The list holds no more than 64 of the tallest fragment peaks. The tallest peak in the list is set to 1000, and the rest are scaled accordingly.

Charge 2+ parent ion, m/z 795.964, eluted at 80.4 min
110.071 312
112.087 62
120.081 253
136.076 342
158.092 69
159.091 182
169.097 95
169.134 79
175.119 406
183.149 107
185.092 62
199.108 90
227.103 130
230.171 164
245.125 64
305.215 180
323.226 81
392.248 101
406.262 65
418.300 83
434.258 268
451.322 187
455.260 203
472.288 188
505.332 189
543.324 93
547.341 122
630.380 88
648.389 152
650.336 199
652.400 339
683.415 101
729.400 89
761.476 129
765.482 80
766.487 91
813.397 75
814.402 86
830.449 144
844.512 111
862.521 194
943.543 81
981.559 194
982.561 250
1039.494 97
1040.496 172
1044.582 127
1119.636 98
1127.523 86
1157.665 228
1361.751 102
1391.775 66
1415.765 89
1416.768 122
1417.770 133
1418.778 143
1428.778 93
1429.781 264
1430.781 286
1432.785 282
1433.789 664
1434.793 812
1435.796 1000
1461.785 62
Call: [TMTpro]-ELTITWAPLSR
P(correct): 0.99
Modifications: a TMTpro tag on the N-terminus; Share of listed intensity explained: 29%; Cleavages seen: 8 of 10; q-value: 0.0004; From protein: Contactin-1 (CNTN1, Q12860); Residues: 722-732; Organism: Homo sapiens
Peak labels: 175.119 [y1], 434.258 [b1], 1157.665 [y10], 455.260 [y4-17], 862.521 [b5], 472.288 [y4], 159.091 [imm. W], 305.215 [whole tag], 648.389 [b3], 830.449 [y7], 761.476 [b4], 1044.582 [y9], 547.341 [b2], 844.512 [b5-18], 1119.636 [b7], 543.324 [y5], 729.400 [y6], 630.380 [b3-18], 943.543 [y8], 158.092 [y1-17], 406.262 [a1], 245.125 [y2-17], 112.087 [imm. R-17]

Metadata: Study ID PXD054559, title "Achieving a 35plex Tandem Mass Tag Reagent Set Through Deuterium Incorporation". Taxonomy: Homo sapiens. The sample: material: cells. Digestion was done with trypsin. How were the ions fragmented? By HCD.